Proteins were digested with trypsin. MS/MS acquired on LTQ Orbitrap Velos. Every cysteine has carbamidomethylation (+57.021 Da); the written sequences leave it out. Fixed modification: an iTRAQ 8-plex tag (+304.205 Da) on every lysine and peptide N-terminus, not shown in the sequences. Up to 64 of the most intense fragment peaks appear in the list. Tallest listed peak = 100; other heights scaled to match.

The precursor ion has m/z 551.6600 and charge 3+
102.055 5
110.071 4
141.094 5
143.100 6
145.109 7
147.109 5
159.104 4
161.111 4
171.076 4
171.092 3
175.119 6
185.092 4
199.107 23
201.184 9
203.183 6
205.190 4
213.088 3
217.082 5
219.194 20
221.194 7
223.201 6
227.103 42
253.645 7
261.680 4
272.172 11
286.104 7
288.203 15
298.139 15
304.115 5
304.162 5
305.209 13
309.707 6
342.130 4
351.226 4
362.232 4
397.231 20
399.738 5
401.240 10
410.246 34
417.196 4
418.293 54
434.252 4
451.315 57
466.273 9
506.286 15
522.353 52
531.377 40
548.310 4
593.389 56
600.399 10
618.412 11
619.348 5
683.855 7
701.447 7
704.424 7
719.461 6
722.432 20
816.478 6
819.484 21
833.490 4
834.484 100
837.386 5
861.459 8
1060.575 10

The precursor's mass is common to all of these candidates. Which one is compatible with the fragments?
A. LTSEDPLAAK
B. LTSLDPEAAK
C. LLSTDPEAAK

It is C, LLSTDPEAAK.

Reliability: high
Interpreted peaks:
102.055,immonium E
185.092,int. DP-CO
199.107,int. PE-CO
213.088,int. DP
217.082,int. TD
227.103,int. PE
261.680,y(2)++
286.104,int. STD-H2O
298.139,int. PEA
304.115,int. STD
305.209,intact tag
342.130,int. DPE
401.240,y(5)-H2O++
410.246,y(5)++
417.196,int. LSTD
418.293,b(1)+
451.315,y(1)+
522.353,y(2)+
531.377,b(2)+
593.389,y(3)+
600.399,b(3)-H2O+
618.412,b(3)+
701.447,b(4)-H2O+
704.424,y(4)-H2O+
719.461,b(4)+
722.432,y(4)+
816.478,b(5)-H2O+
819.484,y(5)+
834.484,b(5)+
1060.575,b(7)+